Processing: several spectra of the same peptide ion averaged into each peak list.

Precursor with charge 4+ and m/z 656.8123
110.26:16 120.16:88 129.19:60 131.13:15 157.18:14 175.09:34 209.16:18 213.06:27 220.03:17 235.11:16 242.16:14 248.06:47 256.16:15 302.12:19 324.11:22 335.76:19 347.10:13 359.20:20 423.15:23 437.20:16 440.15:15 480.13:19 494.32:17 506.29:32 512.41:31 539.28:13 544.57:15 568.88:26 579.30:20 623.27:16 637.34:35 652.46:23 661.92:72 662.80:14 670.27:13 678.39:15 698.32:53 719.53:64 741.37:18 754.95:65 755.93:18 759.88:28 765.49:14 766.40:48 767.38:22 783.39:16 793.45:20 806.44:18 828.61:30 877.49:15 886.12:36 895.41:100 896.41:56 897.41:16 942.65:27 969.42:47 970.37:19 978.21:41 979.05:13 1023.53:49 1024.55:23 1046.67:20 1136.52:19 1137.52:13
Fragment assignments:
175.09 y1+
359.20 y3+
506.29 y4+
637.34 y5+
766.40 y6+
895.41 y7+
1023.53 y8+
512.41 y8++
1136.52 y9+
568.88 y9++
661.92 y11++
719.53 y12++
480.13 y12+++
754.95 y13++
828.61 y14++
886.12 y15++
942.65 y16++
978.21 y17++
1046.67 y18++
698.32 y18+++
248.06 b2+
347.10 b3+
670.27 b5+
335.76 b5++
741.37 b6+
969.42 b8+
157.18 y1-H2O+
220.03 a2+
120.16 immonium F
767.38 y6+ M+1
896.41 y7+ M+1
970.37 b8+ M+1
1024.55 y8+ M+1
1137.52 y9+ M+1
First choice: SC[Carbamidomethyl]VWHALDFADGELKEEMFAIR
Match probability: 99%
Modifications: carbamidomethylation on C2
Molecular formula: C117H174N30O35S2
Calculated monoisotopic mass: 2623.2199 Da
Cleavages seen: 18 of 21
Stretches of unproven order: S1-C2, G12-E13, A20-I21

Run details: Origin (species): Zea mays. Spectra were acquired by HCD fragmentation. Fragment tolerance: 0.5 m/z.